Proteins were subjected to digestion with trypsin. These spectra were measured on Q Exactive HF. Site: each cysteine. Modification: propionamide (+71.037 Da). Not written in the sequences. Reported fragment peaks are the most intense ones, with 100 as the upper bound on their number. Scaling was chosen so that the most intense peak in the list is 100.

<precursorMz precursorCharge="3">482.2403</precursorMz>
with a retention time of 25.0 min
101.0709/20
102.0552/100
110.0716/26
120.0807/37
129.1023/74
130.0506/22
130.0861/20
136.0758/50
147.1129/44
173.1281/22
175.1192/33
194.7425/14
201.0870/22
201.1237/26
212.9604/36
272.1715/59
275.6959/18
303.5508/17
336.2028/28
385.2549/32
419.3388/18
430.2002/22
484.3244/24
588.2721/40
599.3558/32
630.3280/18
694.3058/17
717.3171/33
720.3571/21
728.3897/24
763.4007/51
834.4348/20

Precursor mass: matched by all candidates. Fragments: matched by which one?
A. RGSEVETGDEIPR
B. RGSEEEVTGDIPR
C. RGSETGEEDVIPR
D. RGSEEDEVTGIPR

Best fit: C
Matched b and y ions per candidate: 4 for A, 4 for B, 9 for C and 4 for D.

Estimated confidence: 99%
Peak identities: 102.0552: imm(E); 175.1192: y1; 272.1715: y2; 385.2549: y3; 430.2002: b4; 484.3244: y4; 588.2721: b6; 599.3558: y5; 717.3171: b7; 728.3897: y6